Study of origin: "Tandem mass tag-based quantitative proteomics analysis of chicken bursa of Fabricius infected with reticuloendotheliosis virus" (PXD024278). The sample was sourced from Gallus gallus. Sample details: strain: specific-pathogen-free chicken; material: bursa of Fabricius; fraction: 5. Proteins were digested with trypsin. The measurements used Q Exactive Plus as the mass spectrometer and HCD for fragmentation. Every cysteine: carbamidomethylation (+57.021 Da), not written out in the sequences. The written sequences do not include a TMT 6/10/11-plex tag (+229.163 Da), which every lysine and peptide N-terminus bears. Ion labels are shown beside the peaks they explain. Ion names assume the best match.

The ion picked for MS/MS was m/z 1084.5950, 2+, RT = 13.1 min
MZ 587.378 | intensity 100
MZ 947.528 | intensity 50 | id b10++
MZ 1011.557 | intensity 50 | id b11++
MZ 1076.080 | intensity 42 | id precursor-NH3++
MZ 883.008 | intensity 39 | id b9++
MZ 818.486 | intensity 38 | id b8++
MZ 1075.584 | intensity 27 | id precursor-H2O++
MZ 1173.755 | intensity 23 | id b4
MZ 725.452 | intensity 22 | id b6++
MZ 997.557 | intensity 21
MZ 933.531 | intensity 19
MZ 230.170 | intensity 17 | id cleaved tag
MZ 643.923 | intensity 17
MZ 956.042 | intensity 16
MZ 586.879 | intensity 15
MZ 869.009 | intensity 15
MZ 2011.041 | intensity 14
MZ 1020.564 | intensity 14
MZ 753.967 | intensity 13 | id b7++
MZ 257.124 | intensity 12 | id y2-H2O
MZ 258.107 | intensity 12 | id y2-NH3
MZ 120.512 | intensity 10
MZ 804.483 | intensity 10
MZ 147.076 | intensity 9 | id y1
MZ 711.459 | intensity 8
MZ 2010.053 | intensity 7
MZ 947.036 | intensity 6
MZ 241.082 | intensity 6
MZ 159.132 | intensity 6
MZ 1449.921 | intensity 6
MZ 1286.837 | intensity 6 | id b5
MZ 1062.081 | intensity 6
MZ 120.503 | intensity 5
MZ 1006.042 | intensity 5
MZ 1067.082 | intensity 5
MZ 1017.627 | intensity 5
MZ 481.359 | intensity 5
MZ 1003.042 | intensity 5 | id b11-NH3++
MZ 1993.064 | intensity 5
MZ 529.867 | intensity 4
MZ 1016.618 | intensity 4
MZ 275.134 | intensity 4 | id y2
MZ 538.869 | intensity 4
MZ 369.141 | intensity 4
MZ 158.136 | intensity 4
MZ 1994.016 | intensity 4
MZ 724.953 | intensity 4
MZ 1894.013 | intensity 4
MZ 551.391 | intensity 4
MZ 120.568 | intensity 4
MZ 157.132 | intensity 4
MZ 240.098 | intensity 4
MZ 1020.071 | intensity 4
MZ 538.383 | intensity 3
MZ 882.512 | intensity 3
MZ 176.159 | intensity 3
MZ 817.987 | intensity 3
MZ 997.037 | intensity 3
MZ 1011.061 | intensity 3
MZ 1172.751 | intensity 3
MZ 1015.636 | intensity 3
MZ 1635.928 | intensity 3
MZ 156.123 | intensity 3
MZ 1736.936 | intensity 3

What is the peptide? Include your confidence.
1. KKNDIYGEEEQQ [0.99]

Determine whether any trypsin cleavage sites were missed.
Cleavage was missed after K1 and K2, for a total of 2.

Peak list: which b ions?
b4, b5, b6, b7, b8, b9, b10 and b11.

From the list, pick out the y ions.
y1 and y2.

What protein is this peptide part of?
Rab GDP dissociation inhibitor (GDI1, A0A8V0XWE1), residues 478 to 489 (not unique: other genes encoding it, 1).